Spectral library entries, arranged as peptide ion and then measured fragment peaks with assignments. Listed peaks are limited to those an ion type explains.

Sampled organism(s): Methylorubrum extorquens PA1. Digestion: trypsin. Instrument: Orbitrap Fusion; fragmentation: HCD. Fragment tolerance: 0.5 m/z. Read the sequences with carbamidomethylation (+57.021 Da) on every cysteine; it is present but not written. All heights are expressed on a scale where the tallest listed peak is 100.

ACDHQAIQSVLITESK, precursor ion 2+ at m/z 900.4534
129.15	16	y1-18
234.18	42	y2
345.28	24	y3-18
464.40	100	y4
484.23	55	b4
555.90	21	b10(2+)
577.43	28	y5
612.35	73	b5
672.48	17	y6-18
683.54	36	b6
690.52	33	y6
719.63	24	b13(2+)
796.55	51	b7
891.36	81	precursor-18(2+)
1004.69	17	y9
1110.61	32	b10
1117.77	30	y10
1188.88	34	y11
1223.76	32	b11
1316.91	26	y12
1336.90	43	b12
Chance of being right: 99%

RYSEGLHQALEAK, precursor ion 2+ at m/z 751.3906
218.24	26	y2
329.24	20	y3-18
347.24	17	y3
390.26	25	b3-17
422.37	12	b7(2+)
460.35	16	y4
486.35	31	b8(2+)
521.99	89	b9(2+)
531.42	23	y5
536.32	12	b4
578.44	58	b10(2+)
643.11	100	b11(2+)
659.51	13	y6
678.55	93	b12(2+)
706.57	14	b6
742.75	89	precursor-18(2+)
843.58	20	b7
891.69	9	y8-18
971.58	16	b8
1042.57	18	b9
1155.73	25	b10
1284.83	28	b11
1345.83	10	y12
Chance of being right: 99%

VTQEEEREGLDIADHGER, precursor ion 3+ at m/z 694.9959
173.13	39	a2
175.18	12	y1
201.29	36	b2
399.48	27	y7(2+)
498.32	15	y4
529.90	21	b9(2+)
613.32	50	y5
628.39	100	y16(3+)
644.27	69	b11(2+)
662.39	63	y17(3+)
684.51	30	y6 or y12(2+)
748.95	34	y13(2+)
813.52	45	y14(2+)
878.16	64	y15(2+)
912.46	13	y8
941.98	55	y16(2+)
983.61	19	b8-18 or y17-18(2+)
992.80	64	y17(2+)
Chance of being right: 99%

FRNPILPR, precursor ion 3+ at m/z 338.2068
120.10	39	imm(F)
157.19	7	y1-18
158.11	22	y1-17
175.12	89	y1
254.24	9	y2-18
255.19	22	y2-17
258.30	6	b4(2+)
272.14	60	y2
287.23	17	b2-17
304.25	19	b2
385.43	66	y3
386.32	13	y3 iso1
390.32	10	a3
418.27	100	b3
419.20	29	b3 iso1
433.52	6	y7(2+)
628.49	9	b5
Chance of being right: 99%